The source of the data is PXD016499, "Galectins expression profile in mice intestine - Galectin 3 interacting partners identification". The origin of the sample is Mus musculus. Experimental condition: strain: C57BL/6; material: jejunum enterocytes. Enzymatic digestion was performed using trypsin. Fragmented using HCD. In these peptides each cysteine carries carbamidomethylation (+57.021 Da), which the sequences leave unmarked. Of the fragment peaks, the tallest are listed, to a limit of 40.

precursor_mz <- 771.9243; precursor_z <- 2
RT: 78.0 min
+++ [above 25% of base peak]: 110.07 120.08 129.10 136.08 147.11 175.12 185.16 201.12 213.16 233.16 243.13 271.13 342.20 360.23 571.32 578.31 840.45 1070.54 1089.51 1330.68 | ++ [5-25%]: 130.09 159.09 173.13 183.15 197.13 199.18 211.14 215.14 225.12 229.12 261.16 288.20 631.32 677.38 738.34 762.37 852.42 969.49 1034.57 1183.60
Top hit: VIFITEYVSSGSLK
Probability: 99%
Mods: none
Calculated monoisotopic mass: 1541.8341 Da
Mass error: -0.0 ppm
Backbone bonds with an ion: 8 of 13
Protein match: Nuclear receptor-binding protein 2 (Nrbp2, Q91V36)
Protein positions: 117-130
Residues whose order the peaks leave open: V1-I2, S9-L13
Ion assignments:
y1	147.11
y6	578.31
y7	677.38
y8	840.45
y9	969.49
y10	1070.54
y11	1183.60
y12	1330.68
b2	213.16
b3	360.23
y1-H2O	129.10
y1-NH3	130.09
b9-H2O	1034.57
a2	185.16
SL-CO internal	173.13
IT-H2O internal	197.13
SL internal	201.12
IT internal	215.14
IF-CO internal	233.16
IF internal	261.16
immonium F	120.08
immonium Y	136.08